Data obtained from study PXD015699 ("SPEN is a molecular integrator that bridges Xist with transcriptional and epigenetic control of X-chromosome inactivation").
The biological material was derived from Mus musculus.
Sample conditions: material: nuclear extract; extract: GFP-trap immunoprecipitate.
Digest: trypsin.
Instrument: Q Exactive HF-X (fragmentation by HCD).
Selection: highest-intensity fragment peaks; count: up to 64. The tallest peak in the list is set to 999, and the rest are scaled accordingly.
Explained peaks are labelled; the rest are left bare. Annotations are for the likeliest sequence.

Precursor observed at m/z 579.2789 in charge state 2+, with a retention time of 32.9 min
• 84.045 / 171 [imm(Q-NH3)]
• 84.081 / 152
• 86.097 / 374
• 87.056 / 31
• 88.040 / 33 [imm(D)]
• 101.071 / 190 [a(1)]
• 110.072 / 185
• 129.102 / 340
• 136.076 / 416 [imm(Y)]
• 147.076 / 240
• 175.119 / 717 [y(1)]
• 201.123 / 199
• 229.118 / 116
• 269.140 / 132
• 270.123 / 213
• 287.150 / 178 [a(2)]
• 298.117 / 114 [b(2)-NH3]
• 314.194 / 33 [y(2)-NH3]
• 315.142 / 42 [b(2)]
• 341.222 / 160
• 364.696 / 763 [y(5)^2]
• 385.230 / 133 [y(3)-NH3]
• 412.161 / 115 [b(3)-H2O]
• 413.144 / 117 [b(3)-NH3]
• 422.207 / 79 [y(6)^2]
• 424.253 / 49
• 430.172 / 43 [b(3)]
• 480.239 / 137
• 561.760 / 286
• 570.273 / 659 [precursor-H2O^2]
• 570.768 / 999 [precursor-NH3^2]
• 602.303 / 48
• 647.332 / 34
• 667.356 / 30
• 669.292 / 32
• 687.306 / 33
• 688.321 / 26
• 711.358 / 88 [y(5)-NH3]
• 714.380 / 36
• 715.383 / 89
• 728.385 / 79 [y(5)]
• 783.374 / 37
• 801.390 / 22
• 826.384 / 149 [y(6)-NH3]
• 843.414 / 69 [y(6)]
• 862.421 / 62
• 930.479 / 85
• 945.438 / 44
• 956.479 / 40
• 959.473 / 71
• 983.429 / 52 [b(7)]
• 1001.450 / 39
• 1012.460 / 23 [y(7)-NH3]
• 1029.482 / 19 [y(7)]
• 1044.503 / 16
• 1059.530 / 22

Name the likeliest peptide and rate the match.
QWDYYARR (probable)

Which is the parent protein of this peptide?
Pre-mRNA 3'-end-processing factor FIP1 (Fip1l1, Q9D824), residues 435 to 442.

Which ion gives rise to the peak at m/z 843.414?
That peak, m/z 843.414, is y(6): the last 6 residues (DYYARR), charge 1+.